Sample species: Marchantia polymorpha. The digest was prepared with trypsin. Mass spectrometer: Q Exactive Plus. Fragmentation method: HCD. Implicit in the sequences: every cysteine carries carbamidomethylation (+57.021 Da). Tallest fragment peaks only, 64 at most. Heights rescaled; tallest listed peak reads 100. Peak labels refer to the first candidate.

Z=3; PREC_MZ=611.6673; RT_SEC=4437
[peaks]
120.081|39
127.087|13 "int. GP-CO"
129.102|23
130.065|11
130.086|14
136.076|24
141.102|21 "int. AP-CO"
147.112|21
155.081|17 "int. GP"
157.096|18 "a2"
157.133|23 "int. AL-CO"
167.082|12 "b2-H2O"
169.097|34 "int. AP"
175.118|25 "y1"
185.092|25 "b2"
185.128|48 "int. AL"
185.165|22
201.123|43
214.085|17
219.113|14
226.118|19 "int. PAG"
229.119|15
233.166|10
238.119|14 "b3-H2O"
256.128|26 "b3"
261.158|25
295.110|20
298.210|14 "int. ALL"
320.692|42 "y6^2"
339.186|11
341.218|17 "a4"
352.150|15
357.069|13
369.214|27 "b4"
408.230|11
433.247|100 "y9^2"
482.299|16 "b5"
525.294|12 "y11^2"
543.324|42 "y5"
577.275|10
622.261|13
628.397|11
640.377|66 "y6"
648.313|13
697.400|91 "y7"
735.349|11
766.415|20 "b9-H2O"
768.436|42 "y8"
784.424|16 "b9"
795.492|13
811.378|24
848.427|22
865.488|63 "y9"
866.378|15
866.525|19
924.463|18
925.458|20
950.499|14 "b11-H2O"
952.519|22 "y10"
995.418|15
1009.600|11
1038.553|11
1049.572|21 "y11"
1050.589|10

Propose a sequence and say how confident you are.
#1 PSALLGSSAPSPAGPPSALR	0.99

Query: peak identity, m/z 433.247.
The identity of the m/z 433.247 peak is y9^2: the last 9 residues (PAGPPSALR), charge 2+.

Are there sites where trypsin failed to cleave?
No missed sites.

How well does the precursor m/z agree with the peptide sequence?
The error is +0.5 ppm, given a calculated m/z of 611.6670.

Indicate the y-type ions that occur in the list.
y1, y5, y6, y7, y8, y9, y10 and y11.